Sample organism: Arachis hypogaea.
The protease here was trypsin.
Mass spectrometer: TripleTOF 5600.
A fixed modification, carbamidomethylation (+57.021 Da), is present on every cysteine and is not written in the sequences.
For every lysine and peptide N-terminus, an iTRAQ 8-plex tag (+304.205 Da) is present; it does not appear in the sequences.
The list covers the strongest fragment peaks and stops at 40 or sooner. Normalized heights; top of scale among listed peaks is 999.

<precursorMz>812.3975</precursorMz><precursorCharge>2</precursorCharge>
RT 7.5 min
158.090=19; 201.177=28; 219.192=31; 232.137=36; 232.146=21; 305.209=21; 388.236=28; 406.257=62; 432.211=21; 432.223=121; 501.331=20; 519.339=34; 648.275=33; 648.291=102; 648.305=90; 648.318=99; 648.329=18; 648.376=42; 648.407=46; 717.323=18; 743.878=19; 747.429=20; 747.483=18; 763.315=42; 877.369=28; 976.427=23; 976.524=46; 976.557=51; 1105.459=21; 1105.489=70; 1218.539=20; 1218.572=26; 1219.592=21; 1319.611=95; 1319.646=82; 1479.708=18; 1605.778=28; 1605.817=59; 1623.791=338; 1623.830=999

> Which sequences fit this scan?
- TIEVNN(+0.98)TDAEGR (prob. 98%)

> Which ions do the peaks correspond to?
158.090 y1-NH3, 232.137 y2, 305.209 cleaved tag, 406.257 b1, 432.223 y4, 501.331 b2-H2O, 519.339 b2, 648.291 y6, 648.376 b3, 763.315 y7, 877.369 y8, 976.427 y9, 976.524 b6, 1105.489 y10, 1218.572 y11

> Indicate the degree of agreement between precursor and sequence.
Calculated m/z 812.4100 implies an error of -15.4 ppm.